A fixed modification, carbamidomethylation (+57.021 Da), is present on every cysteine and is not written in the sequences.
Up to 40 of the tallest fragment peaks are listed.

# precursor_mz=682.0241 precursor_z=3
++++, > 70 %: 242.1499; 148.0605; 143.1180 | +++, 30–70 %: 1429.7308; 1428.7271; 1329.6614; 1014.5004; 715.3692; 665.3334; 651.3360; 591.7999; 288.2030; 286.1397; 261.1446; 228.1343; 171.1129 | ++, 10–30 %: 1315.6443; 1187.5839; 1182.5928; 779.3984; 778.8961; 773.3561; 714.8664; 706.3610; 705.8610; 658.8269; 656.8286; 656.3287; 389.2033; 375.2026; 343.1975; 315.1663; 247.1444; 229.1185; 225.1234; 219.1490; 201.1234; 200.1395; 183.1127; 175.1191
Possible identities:
1. LQTNVYSHAPAFVQVAGIE (0.99)
Molecular formula: C93H142N24O28
Monoisotopic mass: 2043.0425 Da
Precursor mass error: +3.9 ppm
Bond coverage: 10 of 18
Protein's organism: Coprothermobacter proteolyticus
Precursor neutral mass: 2043.050 Da
Peptide ends: one end was not made by the enzyme
Assignments: 148.06 y1+; 261.14 y2+; 389.20 y4+; 242.15 b2+; 343.20 b3+; 1014.50 b9+; 1182.59 b11+; 591.80 b11++; 1329.66 b12+; 665.33 b12++; 1428.73 b13+; 714.87 b13++; 778.90 b14++; 225.12 b2-NH3+; 656.33 b12-H2O++; 705.86 b13-H2O++; 706.36 b13-NH3++; 143.12 int VA-CO; 171.11 int VA; 200.14 int VQ-CO; 219.15 int FV-CO; 228.13 int VQ; 247.14 int FV; 315.17 int TNV; 375.20 int FVQ; 656.83 b12-H2O++ M+1; 715.37 b13++ M+1; 779.40 b14++ M+1; 1429.73 b13+ M+1

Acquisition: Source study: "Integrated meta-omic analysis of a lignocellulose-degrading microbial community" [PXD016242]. Sample details: organism: SEM1b microbial consortium (Ruminiclostridium thermocellum, Coprothermobacter proteolyticus, Methanothermobacter thermautotrophicus and others); material: cells from culture; medium: spruce cellulose medium; time: 38 h. Digest: trypsin. Fragmentation was carried out by HCD, with Q Exactive as the instrument.